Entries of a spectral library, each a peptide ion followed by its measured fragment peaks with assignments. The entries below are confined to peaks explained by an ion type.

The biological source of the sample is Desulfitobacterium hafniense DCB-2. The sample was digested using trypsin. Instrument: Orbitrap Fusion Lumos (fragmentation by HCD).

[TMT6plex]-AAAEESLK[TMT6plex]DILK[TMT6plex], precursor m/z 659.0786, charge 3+
pic 230.172 / 100 = whole tag, pic 273.214 / 12 = a1, pic 301.210 / 31 = b1,
pic 372.247 / 19 = b2, pic 376.278 / 39 = y1, pic 443.285 / 15 = b3,
pic 489.363 / 25 = y2, pic 572.328 / 18 = b4, pic 602.448 / 44 = y3,
pic 637.932 / 15 = y7^2, pic 653.408 / 9 = prec-NH3^3, pic 687.393 / 42 = b9^2,
pic 701.372 / 18 = b5, pic 702.452 / 9 = y8^2, pic 717.477 / 15 = y4,
pic 743.935 / 13 = b10^2, pic 744.437 / 19 = b10^2 isotope, pic 788.404 / 15 = b6,
pic 800.477 / 18 = b11^2, pic 802.496 / 8 = y10^2, pic 802.995 / 10 = y10^2 isotope,
pic 838.011 / 11 = y11^2, pic 901.488 / 9 = b7
P(correct): 0.99

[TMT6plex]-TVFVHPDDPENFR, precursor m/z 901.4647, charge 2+
pic 110.072 / 6 = imm(H), pic 158.094 / 3 = y1-NH3, pic 175.120 / 11 = y1,
pic 199.109 / 3 = internal PE-CO, pic 227.104 / 7 = internal PE, pic 230.172 / 21 = whole tag,
pic 303.225 / 6 = a1, pic 305.163 / 3 = y2-NH3, pic 322.190 / 3 = y2,
pic 328.116 / 3 = internal PDD, pic 331.221 / 15 = b1, pic 341.148 / 7 = internal PEN,
pic 402.295 / 4 = a2, pic 419.207 / 5 = y3-NH3, pic 430.290 / 21 = b2,
pic 436.233 / 9 = y3, pic 549.365 / 9 = a3, pic 554.213 / 3 = internal PDDPE,
pic 570.802 / 3 = b8^2, pic 577.359 / 36 = b3, pic 645.303 / 7 = y5-NH3,
pic 648.433 / 8 = a4, pic 662.330 / 100 = y5, pic 676.428 / 22 = b4,
pic 777.358 / 6 = y6, pic 785.492 / 5 = a5, pic 813.488 / 7 = b5,
pic 989.437 / 7 = y8, pic 1025.568 / 3 = b7, pic 1126.495 / 4 = y9,
pic 1372.640 / 3 = y11
P(correct): 0.99

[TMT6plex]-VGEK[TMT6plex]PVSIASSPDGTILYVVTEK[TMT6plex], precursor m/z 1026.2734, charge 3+
pic 136.077 / 18 = imm(Y), pic 230.172 / 100 = whole tag, pic 329.241 / 12 = b1,
pic 371.159 / 16 = internal PDGT, pic 376.279 / 65 = y1, pic 436.787 / 16 = b4^2,
pic 505.322 / 31 = y2, pic 515.308 / 11 = b3, pic 534.847 / 11 = b6^2,
pic 578.366 / 40 = b7^2, pic 606.372 / 60 = y3, pic 634.908 / 25 = b8^2,
pic 670.427 / 29 = b9^2, pic 704.937 / 12 = b10-H2O^2, pic 705.440 / 65 = y4,
pic 713.944 / 30 = b10^2, pic 748.452 / 24 = b11-H2O^2, pic 757.459 / 20 = b11^2,
pic 804.509 / 32 = y5, pic 844.570 / 14 = a4, pic 863.500 / 19 = b13^2,
pic 872.570 / 22 = b4, pic 892.011 / 14 = b14^2, pic 892.516 / 21 = b14^2 isotope,
pic 933.529 / 12 = b15-H2O^2, pic 934.031 / 21 = b15-NH3^2, pic 942.536 / 28 = b15^2,
pic 967.574 / 57 = y6, pic 1080.658 / 34 = y7, pic 1155.720 / 18 = b7,
pic 1513.915 / 13 = b11
P(correct): 0.99